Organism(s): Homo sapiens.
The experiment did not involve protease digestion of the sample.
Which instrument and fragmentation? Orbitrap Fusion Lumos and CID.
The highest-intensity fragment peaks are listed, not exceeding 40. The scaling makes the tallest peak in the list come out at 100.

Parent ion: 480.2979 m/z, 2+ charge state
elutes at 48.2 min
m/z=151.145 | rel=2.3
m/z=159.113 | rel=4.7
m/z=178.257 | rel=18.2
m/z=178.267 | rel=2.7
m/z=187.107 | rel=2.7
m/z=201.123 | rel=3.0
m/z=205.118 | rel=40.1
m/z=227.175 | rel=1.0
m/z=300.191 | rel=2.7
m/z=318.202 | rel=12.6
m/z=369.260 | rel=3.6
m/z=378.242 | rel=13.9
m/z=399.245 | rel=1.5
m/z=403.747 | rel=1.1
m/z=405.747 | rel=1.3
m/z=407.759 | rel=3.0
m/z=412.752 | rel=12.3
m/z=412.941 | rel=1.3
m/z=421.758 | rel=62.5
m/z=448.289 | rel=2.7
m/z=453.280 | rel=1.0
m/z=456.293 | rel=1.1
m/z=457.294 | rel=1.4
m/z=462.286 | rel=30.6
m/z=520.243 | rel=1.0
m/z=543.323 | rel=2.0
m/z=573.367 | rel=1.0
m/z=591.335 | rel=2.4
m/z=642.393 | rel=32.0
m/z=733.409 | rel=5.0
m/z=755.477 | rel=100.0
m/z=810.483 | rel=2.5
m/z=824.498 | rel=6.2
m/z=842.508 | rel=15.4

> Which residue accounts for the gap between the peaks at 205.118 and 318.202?
Gap of 113.084 observed, consistent with residue mass 113.084 for leucine or isoleucine (L/I).

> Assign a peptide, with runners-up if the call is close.
RVISSVISV
Certainty: 0.99

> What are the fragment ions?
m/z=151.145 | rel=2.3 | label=unassigned
m/z=159.113 | rel=4.7 | label=unassigned
m/z=178.257 | rel=18.2 | label=unassigned
m/z=178.267 | rel=2.7 | label=unassigned
m/z=187.107 | rel=2.7 | label=y2-H2O
m/z=201.123 | rel=3.0 | label=internal-IS
m/z=205.118 | rel=40.1 | label=y2
m/z=227.175 | rel=1.0 | label=unassigned
m/z=300.191 | rel=2.7 | label=y3-H2O
m/z=318.202 | rel=12.6 | label=y3
m/z=369.260 | rel=3.6 | label=b3
m/z=378.242 | rel=13.9 | label=b7^2
m/z=399.245 | rel=1.5 | label=unassigned
m/z=403.747 | rel=1.1 | label=unassigned
m/z=405.747 | rel=1.3 | label=unassigned
m/z=407.759 | rel=3.0 | label=unassigned
m/z=412.752 | rel=12.3 | label=b8-H2O^2
m/z=412.941 | rel=1.3 | label=unassigned
m/z=421.758 | rel=62.5 | label=b8^2
m/z=448.289 | rel=2.7 | label=unassigned
m/z=453.280 | rel=1.0 | label=unassigned
m/z=456.293 | rel=1.1 | label=b4
m/z=457.294 | rel=1.4 | label=unassigned
m/z=462.286 | rel=30.6 | label=unassigned
m/z=520.243 | rel=1.0 | label=unassigned
m/z=543.323 | rel=2.0 | label=b5
m/z=573.367 | rel=1.0 | label=unassigned
m/z=591.335 | rel=2.4 | label=y6
m/z=642.393 | rel=32.0 | label=b6
m/z=733.409 | rel=5.0 | label=unassigned
m/z=755.477 | rel=100.0 | label=b7
m/z=810.483 | rel=2.5 | label=unassigned
m/z=824.498 | rel=6.2 | label=b8-H2O
m/z=842.508 | rel=15.4 | label=b8